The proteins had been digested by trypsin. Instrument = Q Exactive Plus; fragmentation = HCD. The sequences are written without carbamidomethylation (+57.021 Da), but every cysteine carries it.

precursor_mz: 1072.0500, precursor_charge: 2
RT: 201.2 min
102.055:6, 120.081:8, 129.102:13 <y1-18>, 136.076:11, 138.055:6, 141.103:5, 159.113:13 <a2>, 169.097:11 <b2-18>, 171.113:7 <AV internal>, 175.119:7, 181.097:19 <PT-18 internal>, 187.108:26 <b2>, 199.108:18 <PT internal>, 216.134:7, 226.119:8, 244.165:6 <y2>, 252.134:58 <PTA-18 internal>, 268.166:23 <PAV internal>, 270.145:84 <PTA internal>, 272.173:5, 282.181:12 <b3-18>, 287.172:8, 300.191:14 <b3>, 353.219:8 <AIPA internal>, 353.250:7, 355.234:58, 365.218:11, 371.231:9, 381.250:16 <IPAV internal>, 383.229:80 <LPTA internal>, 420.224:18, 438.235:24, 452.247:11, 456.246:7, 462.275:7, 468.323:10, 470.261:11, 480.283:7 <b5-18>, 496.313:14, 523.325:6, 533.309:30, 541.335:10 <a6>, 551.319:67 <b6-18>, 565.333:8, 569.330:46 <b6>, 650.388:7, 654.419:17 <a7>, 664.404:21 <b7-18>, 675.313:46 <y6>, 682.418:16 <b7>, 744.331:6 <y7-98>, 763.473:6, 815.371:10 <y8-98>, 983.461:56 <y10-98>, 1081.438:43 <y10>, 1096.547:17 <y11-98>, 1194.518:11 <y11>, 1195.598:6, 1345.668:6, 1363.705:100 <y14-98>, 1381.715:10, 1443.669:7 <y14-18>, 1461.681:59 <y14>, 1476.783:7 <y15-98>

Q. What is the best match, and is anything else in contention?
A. SVLPTAIPAVLPAAS(ph)PCSSPK [high]

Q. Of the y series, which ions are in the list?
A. y2, y6, y10, y11 and y14.

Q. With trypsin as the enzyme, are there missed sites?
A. Count: 0.

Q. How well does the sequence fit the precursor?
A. Theory gives m/z 1072.0471; the error is then +2.7 ppm.

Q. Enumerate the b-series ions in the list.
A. b2, b3, b6 and b7.